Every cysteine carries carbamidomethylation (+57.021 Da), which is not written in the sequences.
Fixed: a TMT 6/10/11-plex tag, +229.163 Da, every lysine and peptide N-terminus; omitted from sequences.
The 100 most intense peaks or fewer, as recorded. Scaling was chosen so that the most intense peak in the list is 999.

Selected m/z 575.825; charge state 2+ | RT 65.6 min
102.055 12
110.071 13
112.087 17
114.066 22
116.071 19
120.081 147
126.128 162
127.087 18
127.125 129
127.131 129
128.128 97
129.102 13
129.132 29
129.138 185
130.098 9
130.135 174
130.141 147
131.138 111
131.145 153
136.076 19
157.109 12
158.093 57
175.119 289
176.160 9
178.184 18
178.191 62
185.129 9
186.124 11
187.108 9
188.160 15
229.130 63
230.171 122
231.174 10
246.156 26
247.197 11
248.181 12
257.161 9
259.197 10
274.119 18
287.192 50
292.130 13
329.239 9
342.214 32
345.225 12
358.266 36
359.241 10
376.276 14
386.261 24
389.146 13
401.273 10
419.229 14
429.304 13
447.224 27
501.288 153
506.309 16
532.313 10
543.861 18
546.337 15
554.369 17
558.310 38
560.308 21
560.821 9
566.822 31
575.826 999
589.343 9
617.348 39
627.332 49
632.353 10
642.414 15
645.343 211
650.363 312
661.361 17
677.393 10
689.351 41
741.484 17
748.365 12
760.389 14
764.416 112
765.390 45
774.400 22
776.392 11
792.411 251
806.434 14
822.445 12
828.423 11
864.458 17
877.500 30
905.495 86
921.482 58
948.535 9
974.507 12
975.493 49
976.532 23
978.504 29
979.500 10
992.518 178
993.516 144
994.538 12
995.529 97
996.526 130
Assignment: GVDGSFLAR
Est. probability: 99%
Theoretical neutral mass: 1149.6345 Da; Share of listed intensity explained: 78%; Backbone bonds with an ion: 8 of 8; Neutral mass: 1149.635 Da; Order taken from the database: none
Peak annotations: {"575.826": "parent^2", "650.363": "y6", "175.119": "y1", "792.411": "b6", "645.343": "b5", "129.138": "reporter", "130.135": "reporter", "126.128": "reporter", "501.288": "b3", "131.145": "reporter", "120.081": "Imm-F", "130.141": "reporter", "127.125": "reporter", "127.131": "reporter", "230.171": "intact tag", "764.416": "a6", "131.138": "reporter", "128.128": "reporter", "905.495": "b7", "229.130": "y2-NH3", "158.093": "y1-NH3", "287.192": "b1", "627.332": "b5-H2O", "765.390": "y7", "617.348": "a5", "558.310": "b4", "358.266": "a2", "342.214": "y3-NH3", "566.822": "parent-H2O^2", "877.500": "a7", "129.132": "reporter", "246.156": "y2", "386.261": "b2", "976.532": "b8", "774.400": "b6-H2O", "274.119": "GSF-H2O internal", "864.458": "y8", "112.087": "Imm-R-NH3", "506.309": "y4", "419.229": "SFLA internal", "292.130": "GSF internal", "157.109": "y1-H2O", "748.365": "y7-NH3", "632.353": "y6-H2O", "359.241": "y3", "231.174": "intact tag iso1", "259.197": "a1", "185.129": "LA internal", "948.535": "a8"}

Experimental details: Species sampled: Homo sapiens. Enzyme used for proteolysis: trypsin. Precursors were fragmented using HCD; instrument: Q Exactive.